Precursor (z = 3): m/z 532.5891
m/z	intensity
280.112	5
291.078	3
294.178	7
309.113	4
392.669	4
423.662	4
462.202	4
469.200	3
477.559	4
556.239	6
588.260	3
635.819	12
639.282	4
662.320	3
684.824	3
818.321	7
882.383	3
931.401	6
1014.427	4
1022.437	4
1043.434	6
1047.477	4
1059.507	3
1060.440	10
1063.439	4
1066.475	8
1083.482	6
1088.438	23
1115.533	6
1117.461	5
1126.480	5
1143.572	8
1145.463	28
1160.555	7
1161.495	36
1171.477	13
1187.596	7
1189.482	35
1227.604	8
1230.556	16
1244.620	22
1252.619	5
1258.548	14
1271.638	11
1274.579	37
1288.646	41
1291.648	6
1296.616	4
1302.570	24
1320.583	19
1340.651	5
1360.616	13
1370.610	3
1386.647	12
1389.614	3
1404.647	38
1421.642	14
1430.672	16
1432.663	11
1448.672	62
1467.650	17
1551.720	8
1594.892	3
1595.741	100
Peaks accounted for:
280.11 → a2
294.18 → y2
635.82 → y11-H2O++
1060.44 → a9
1088.44 → b9
1161.50 → a10
1171.48 → b10-H2O
1187.60 → y10
1189.48 → b10
1274.58 → a11
1288.65 → y11
1302.57 → b11
1430.67 → y12-H2O
1448.67 → y12
1595.74 → precursor
Peptide call: FC[Carbamidomethyl]TGLTQIETLFK, carrying a potassium ion in place of a proton (+37.956 Da) at an undetermined site
Match confidence: 85%
Source protein: Creatine kinase B-type (CKB, P12277)
Organism: Homo sapiens
Neutral mass: 1594.745 Da

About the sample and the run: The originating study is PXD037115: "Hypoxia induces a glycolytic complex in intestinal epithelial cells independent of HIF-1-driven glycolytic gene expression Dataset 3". The origin of the sample is Homo sapiens. The sample: strain: Caco-2; material: cells. Peptides were produced with trypsin as the protease. These spectra were measured on Q Exactive. Charge deconvolution was applied to those fragments whose charge was readable.